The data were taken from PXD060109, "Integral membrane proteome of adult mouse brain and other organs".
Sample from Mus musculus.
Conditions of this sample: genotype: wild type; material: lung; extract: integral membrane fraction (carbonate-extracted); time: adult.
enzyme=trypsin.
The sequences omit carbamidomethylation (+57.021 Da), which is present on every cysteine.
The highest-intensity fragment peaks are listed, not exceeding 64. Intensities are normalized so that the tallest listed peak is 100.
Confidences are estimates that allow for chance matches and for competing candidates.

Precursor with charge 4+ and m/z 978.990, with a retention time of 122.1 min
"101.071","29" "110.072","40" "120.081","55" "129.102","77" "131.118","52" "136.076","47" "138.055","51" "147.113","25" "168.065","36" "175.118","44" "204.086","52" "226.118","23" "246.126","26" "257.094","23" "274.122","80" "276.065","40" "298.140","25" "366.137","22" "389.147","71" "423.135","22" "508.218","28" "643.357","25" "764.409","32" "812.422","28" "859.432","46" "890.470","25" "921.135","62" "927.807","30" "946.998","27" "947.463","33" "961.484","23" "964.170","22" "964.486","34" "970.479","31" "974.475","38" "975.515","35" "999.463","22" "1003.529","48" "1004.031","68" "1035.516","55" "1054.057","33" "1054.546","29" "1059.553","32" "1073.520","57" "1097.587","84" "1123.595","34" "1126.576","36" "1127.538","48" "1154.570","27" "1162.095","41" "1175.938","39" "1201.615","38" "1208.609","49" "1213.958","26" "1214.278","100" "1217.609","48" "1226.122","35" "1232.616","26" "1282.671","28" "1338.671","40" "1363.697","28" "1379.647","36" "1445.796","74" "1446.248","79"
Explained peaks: y1 (175.118) | y6 (643.357) | y8 (859.432) | y10 (1073.520) | y11 (1201.615) | y12 (1338.671) | y19++ (1003.529) | y20++ (1054.057) | y21++ (1097.587) | y22++ (1162.095) | y23++ (1226.122) | y24++ (1282.671) | y27+++ (964.170) | y30+++ (1059.553) | y32+++ (1126.576) | y34+++ (1213.958) | b2 (274.122) | b3 (389.147) | b26+++ (947.463) | y23-NH3++ (1217.609) | a2 (246.126) | precursor-H2O++++ (974.475) | internal CDF (423.135) | imm Q (101.071) | imm H (110.072) | imm F (120.081) | y19++ M+1 (1004.031)
Proposed peptide: ICDFSNASKPQTIQESTGGIVEVLHKVDSEGISPNR (fairly confident, 90%)
PTMs: only the fixed ones; Molecular formula: C166H270N48O59S; Monoisotopic mass: 3911.9323 Da; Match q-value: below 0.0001; Neutral mass: 3911.931 Da